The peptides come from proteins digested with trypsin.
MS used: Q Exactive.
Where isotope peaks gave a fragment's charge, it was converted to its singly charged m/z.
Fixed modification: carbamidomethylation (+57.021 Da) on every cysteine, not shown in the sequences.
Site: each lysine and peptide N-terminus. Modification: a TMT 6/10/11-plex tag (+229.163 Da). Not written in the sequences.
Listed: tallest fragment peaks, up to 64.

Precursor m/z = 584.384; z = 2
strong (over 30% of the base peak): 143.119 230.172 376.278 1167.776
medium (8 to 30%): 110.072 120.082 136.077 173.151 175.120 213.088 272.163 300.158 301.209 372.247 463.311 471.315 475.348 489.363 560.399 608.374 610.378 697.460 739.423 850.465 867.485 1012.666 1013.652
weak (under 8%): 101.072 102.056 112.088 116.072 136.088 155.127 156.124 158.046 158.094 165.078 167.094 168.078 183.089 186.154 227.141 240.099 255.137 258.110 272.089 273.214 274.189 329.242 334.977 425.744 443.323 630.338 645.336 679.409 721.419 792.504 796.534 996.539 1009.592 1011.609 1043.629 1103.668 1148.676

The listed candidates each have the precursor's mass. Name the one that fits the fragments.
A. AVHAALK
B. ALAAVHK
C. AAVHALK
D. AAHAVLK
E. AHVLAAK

Option C, AAVHALK. Matching the b and y ions to the spectrum gives 7 for A, 3 for B, 11 for C, 7 for D and 3 for E.

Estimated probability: 99%
Peak annotations: 376.278 (y1), 489.363 (y2), 560.399 (y3), 697.460 (y4), 796.534 (y5), 301.209 (b1), 372.247 (b2), 471.315 (b3), 608.374 (b4), 679.409 (b5), 792.504 (b6), 273.214 (a1), 443.323 (a3), 1167.776 (parent), 110.072 (H immonium), 230.172 (whole tag)